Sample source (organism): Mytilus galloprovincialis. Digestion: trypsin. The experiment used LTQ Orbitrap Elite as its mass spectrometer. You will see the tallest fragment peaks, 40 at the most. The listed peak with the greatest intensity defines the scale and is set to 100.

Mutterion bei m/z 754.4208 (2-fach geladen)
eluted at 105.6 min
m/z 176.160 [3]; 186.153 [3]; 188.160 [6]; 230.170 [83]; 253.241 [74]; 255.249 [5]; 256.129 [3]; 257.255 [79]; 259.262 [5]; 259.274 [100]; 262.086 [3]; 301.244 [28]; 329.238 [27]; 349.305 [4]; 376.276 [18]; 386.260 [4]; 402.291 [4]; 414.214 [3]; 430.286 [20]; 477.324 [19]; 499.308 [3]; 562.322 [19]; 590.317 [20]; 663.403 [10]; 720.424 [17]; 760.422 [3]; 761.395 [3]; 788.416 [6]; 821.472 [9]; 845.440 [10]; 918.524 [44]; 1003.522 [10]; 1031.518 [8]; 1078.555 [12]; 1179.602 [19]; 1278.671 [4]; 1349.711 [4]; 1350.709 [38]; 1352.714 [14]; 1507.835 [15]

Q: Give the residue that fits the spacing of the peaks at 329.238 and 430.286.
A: Taking the difference yields 101.048, in agreement with threonine (T), residue mass 101.048.

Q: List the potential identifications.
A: (tmt)-VTC(cam)PTGWTK(tmt)
Match probability: 99%

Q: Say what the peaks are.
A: 376.276 y1, 477.324 y2, 663.403 y3, 720.424 y4, 821.472 y5, 918.524 y6, 1078.555 y7, 1179.602 y8, 329.238 b1, 430.286 b2, 590.317 b3, 788.416 b5, 845.440 b6, 1031.518 b7, 301.244 a1, 402.291 a2, 562.322 a3, 760.422 a5, 1003.522 a7, 1507.835 parent, 256.129 internal-PTG, 230.170 cleaved tag

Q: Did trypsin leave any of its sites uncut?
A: Zero missed sites.

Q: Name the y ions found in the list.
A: y1, y2, y3, y4, y5, y6, y7 and y8.

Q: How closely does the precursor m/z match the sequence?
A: Referenced to the computed m/z of 754.4208, the error is 0.0 ppm.

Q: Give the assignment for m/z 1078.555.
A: At m/z 1078.555 the ion is y7, which denotes the last 7 residues (CPTGWTK), charge 1+.